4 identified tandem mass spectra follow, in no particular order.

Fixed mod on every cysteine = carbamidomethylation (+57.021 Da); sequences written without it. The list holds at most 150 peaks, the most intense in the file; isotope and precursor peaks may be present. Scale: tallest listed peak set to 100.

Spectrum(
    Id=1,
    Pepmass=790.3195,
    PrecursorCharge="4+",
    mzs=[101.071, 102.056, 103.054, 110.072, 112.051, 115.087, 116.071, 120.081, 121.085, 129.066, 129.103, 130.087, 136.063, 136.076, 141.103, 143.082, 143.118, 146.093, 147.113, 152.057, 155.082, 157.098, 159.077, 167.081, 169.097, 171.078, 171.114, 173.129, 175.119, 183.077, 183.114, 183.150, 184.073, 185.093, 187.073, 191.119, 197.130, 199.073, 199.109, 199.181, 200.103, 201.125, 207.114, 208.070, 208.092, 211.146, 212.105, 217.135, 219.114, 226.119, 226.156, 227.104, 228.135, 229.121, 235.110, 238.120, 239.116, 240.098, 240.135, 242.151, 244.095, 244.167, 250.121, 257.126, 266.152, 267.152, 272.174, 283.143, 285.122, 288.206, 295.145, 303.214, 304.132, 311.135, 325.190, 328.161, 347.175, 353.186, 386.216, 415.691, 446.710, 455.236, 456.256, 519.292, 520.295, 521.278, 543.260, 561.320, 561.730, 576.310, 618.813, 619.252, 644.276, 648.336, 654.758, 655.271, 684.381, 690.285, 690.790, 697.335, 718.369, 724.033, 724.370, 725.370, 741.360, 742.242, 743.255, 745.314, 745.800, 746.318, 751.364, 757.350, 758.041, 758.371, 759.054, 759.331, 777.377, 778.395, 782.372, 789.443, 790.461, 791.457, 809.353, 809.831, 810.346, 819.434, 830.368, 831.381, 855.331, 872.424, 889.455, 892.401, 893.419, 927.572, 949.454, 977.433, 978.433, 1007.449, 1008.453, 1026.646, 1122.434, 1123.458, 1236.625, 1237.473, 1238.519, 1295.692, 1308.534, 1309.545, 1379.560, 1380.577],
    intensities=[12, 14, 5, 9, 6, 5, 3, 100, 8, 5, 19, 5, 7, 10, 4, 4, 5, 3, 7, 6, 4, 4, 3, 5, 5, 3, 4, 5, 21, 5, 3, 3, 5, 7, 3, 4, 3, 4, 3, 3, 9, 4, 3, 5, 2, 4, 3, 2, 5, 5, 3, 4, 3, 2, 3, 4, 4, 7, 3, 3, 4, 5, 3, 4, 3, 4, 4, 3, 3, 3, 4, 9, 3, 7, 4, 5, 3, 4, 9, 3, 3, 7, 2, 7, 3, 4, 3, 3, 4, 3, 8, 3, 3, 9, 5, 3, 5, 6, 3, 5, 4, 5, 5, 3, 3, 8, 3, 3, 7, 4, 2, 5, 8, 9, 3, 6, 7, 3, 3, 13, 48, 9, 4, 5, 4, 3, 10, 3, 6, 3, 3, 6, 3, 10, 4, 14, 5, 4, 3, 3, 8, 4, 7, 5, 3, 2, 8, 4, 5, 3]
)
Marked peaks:
ion	m/z
y1 +R	175.12
y2 +K	303.21
y4 +SE	519.29
y5 +E	648.34
y6 +E	777.38
y7 +D	892.40
y7^2	446.71
y8 +D	1007.45
y9 +D	1122.43
y9^2	561.73
y10 +D	1237.47
y10^2	619.25
y11 +A	1308.53
y11^2	654.76
y12 +A	1379.56
y12^2	690.29
b6	742.24
b7 +L	855.33
y13-H2O^2	745.31
y13-NH3^2	745.80
y14-NH3^2	809.83
b6-H3PO4	644.28
b7-H3PO4	757.35
AQQ internal	328.16
FAQ internal	347.18
immonium Q	101.07
immonium E	102.06
immonium F	120.08
immonium Y	136.08
immonium F isotope	121.09
y4 isotope	520.30
y12^2 isotope	690.79
y8 isotope	1008.45
y11 isotope	1309.55
Best candidate: YPS(+79.97)AENLESSFFAQQAADDDDEESEKR
Match probability: 0.85

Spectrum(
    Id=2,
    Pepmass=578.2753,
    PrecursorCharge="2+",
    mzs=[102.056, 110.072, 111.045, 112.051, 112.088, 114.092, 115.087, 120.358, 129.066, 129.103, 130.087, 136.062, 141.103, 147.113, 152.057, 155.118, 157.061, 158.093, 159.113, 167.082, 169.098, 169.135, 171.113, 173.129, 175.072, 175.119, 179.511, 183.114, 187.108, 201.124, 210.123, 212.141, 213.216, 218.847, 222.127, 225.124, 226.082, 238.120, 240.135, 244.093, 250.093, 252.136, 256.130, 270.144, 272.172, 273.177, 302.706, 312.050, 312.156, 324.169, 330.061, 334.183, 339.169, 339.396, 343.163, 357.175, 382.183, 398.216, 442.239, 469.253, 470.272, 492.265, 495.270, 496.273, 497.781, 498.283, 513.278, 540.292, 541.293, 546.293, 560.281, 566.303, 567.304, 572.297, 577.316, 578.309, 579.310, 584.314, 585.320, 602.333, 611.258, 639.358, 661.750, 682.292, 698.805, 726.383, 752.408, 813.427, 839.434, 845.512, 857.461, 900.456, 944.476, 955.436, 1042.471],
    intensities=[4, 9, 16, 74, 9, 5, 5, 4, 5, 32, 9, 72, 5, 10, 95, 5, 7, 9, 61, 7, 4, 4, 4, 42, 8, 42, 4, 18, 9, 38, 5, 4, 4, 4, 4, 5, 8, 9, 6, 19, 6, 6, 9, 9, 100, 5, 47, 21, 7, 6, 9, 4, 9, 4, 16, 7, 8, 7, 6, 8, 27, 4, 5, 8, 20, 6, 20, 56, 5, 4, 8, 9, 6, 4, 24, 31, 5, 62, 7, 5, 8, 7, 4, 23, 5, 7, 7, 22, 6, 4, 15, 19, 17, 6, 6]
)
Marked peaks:
ion	m/z
y1 +R	175.12
y2 +P	272.17
y5 +ATS(+79.97)	611.26
y6 +A	682.29
y9 +SSV	955.44
y10 +S	1042.47
b2 +IS	201.12
y1-NH3	158.09
y4-H3PO4	442.24
y5-H3PO4	513.28
y6-H3PO4	584.31
y7-H2O^2	382.18
y9-H3PO4	857.46
y10-H3PO4	944.48
b2-H2O	183.11
b3-H2O	270.14
b4-H2O	357.18
a2	173.13
immonium R-NH3	112.09
y2 isotope	273.18
y6-H3PO4 isotope	585.32
Best candidate: ISSSVAATS(+79.97)PR
Match probability: 0.90
Competing matches: ISSSVAAT(+79.97)SPR [0.10]

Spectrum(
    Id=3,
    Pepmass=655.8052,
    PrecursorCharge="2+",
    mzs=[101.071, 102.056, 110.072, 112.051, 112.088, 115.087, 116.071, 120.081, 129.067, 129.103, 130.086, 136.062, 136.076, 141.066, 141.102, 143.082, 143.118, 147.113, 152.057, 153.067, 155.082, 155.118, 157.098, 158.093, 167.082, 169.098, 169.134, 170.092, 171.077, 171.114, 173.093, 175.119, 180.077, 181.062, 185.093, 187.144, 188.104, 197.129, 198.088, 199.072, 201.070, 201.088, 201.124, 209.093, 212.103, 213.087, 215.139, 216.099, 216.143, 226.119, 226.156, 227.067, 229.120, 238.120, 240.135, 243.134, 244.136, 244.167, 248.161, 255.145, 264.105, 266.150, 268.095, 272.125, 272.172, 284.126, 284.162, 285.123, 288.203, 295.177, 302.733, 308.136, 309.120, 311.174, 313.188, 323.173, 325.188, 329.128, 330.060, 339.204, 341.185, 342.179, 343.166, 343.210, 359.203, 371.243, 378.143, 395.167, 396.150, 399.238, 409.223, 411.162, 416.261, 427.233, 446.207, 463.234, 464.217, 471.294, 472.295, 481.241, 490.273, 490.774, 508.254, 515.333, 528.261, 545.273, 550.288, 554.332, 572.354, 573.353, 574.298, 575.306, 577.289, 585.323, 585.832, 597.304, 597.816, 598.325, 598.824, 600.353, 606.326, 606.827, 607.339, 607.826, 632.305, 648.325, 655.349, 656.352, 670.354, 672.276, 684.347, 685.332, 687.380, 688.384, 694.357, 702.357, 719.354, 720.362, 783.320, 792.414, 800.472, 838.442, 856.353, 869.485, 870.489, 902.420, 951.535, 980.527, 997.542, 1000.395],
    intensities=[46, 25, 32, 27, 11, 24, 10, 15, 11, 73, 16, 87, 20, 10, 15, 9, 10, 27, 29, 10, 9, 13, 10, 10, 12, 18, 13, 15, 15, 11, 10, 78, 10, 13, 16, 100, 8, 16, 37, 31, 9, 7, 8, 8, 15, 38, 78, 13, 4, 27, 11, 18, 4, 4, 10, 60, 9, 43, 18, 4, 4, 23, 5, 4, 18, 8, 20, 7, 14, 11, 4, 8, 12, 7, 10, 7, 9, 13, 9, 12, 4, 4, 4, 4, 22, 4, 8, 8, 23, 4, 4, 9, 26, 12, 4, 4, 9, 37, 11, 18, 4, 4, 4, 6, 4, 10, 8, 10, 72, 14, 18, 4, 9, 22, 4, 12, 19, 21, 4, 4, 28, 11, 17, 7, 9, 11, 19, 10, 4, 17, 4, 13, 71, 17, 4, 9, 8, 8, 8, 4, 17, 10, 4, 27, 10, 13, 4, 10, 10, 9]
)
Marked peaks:
ion	m/z
y1 +R	175.12
y2 +L	288.20
y3 +Q	416.26
y4 +V	515.33
y5 +G	572.35
y6 +D	687.38
y7 +I	800.47
b2 +QS	216.10
y1-NH3	158.09
y3-NH3	399.24
y6-NH3	670.35
y8-H3PO4	869.49
y9-H3PO4	997.54
b2-H2O	198.09
b2-NH3	199.07
a1	101.07
a2	188.10
DGV internal	272.13
immonium R-NH3	112.09
y5 isotope	573.35
y6 isotope	688.38
y8-H3PO4 isotope	870.49
Best candidate: QSQS(+79.97)IDGVQLR
Match probability: 0.90

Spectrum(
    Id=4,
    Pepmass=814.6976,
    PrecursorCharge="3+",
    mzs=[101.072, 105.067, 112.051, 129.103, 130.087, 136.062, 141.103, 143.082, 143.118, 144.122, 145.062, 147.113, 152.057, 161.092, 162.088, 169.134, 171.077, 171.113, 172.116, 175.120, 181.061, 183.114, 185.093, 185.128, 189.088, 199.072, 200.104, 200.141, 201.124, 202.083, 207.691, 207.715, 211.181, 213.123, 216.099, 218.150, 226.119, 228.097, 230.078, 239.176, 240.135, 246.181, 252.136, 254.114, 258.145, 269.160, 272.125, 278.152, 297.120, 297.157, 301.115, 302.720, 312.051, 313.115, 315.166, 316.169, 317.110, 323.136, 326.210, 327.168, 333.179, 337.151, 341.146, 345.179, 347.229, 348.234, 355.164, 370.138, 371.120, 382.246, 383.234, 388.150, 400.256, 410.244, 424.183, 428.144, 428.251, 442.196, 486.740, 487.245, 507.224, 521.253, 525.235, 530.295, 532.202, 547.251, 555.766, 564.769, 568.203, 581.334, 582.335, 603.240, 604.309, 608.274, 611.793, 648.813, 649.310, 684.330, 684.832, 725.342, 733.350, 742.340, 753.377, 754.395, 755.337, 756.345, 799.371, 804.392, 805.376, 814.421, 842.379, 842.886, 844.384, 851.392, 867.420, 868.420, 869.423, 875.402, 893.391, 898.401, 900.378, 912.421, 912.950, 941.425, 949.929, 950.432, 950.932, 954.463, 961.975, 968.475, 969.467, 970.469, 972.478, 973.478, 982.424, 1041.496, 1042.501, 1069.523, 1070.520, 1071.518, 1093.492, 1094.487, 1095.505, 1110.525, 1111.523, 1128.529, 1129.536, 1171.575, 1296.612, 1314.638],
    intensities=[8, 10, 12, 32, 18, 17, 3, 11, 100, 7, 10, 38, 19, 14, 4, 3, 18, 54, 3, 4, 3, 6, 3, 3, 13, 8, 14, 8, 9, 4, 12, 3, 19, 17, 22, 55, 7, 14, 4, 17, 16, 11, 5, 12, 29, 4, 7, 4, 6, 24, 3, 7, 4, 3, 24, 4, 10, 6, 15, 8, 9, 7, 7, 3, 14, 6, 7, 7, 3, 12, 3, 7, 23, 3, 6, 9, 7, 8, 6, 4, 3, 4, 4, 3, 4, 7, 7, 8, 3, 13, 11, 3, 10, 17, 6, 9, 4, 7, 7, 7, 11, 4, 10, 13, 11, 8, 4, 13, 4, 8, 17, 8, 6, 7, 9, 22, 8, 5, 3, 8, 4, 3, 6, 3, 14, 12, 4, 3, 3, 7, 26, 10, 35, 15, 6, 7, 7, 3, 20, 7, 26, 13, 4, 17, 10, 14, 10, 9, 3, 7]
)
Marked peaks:
ion	m/z
y1 +K	147.11
y2 +A	218.15
y3 +D	333.18
y5 +RD	604.31
y6 +E	733.35
y7 +A	804.39
y9 +PA	972.48
y9^2	486.74
y17^2	900.38
b2 +GL	171.11
b3 +S	258.15
b4 +G	315.17
b5 +L	428.25
y1-H2O	129.10
y1-NH3	130.09
y2-H2O	200.14
y2-NH3	201.12
y9-H2O	954.46
y10-H3PO4	1041.50
y10-H3PO4^2	521.25
y11-H3PO4	1128.53
y11-H3PO4^2	564.77
y13-H3PO4	1314.64
y17-H3PO4^2	851.39
b3-H2O	240.14
b4-H2O	297.16
b5-H2O	410.24
b10-H2O	941.43
a2	143.12
a5	400.26
AAE-H2O internal	254.11
AAE internal	272.13
NDA internal	301.12
SND internal	317.11
SGLS internal	345.18
SNDA internal	388.15
immonium Q	101.07
a2 isotope	144.12
b2 isotope	172.12
b4 isotope	316.17
y9^2 isotope	487.25
y9 isotope	973.48
y10-H3PO4 isotope	1042.50
y11-H3PO4 isotope	1129.54
Best candidate: GLSGLSQSNDASVSS(+79.97)PAAERDDAK
Match probability: 0.90
Competing matches: GLSGLSQSNDASVS(+79.97)SPAAERDDAK [0.05]

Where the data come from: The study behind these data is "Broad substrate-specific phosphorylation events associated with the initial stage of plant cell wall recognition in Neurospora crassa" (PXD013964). The analysed material came from Neurospora crassa. The digest was prepared with trypsin. Data acquired on Q Exactive.